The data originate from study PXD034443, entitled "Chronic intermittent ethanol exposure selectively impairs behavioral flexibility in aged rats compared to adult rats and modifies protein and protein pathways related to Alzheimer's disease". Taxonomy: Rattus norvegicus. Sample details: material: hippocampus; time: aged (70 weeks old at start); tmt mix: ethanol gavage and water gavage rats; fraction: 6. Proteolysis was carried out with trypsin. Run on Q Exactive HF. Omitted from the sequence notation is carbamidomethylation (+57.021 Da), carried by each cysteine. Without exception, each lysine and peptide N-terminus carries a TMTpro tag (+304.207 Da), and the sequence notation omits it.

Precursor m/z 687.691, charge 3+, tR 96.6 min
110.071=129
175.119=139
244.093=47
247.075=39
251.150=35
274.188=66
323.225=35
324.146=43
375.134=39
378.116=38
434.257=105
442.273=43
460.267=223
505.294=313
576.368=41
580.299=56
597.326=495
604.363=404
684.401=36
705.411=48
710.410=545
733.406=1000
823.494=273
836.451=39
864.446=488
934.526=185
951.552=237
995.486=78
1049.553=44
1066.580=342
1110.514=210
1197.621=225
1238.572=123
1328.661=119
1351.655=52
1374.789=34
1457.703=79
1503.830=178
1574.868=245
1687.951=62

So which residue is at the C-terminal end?
Arginine [R].

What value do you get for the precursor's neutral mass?
Mass (neutral) 2060.051 Da, computed as (m/z − 1.00728) × 3.

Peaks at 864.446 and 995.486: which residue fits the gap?
The gap is 131.040, which matches methionine (M), residue mass 131.040.

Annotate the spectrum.
175.119,y1+
274.188,y2+
460.267,y3+
597.326,y4+
710.410,y5+
823.494,y6+
951.552,y7+
1066.580,y8+
1197.621,y9+
1328.661,y10+
1457.703,y11+
434.257,b1+
505.294,b2+
604.363,b3+
733.406,b4+
864.446,b5+
995.486,b6+
1110.514,b7+
1238.572,b8+
1351.655,b9+
580.299,y4-NH3+
934.526,y7-NH3+
1049.553,y8-NH3+
576.368,a3+
705.411,a4+
836.451,a5+
244.093,internal-DQ
247.075,internal-MD
251.150,internal-IH
324.146,internal-HW
375.134,internal-MDQ
378.116,internal-MMD
110.071,immonium H

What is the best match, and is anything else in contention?
EAVEMMDQIIHWVR
Conf.: 99%

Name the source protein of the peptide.
N-acylglucosamine 2-epimerase (Renbp, P51607), residues 146 to 159.

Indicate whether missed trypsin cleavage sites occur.
Zero.